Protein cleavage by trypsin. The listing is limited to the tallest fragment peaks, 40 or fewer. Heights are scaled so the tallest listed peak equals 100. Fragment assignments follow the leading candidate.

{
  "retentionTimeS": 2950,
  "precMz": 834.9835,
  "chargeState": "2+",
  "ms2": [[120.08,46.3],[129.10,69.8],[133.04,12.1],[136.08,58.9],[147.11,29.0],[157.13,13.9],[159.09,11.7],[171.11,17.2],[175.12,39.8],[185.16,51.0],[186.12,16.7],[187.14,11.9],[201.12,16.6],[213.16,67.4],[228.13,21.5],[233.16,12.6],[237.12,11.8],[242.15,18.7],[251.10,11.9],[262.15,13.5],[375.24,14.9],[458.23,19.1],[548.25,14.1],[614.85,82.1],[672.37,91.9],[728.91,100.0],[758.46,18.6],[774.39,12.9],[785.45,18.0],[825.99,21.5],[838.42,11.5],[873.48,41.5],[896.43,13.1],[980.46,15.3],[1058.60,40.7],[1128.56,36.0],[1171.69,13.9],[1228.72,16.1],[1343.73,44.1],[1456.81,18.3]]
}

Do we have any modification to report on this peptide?
Yes, record deamidation on N4.

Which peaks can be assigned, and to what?
175.12 is y1 +R | 262.15 is y2 +S | 375.24 is y3 +I | 873.48 is y8 | 1058.60 is y10 +GK | 1171.69 is y11 +L | 614.85 is y12^2+ +G | 1343.73 is y13 +N[Deamidated] | 672.37 is y13^2+ | 1456.81 is y14 +L | 728.91 is y14^2+ | 785.45 is y15^2+ +I | 213.16 is b2 +VI | 185.16 is a2 | 825.99 is parent-18^2+ | 171.11 is int GL | 186.12 is int GK | 201.12 is int IS | 228.13 is int GLG | 242.15 is int QI

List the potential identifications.
VILN[Deamidated]GLGKDAAQIISR [0.99]

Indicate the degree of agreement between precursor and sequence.
The deviation from the calculated m/z of 834.9858 is -2.7 ppm.

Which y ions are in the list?
y1, y2, y3, y8, y10, y11, y12, y13, y14 and y15.

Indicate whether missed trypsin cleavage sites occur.
Missed cleavage count: 1; located after K8.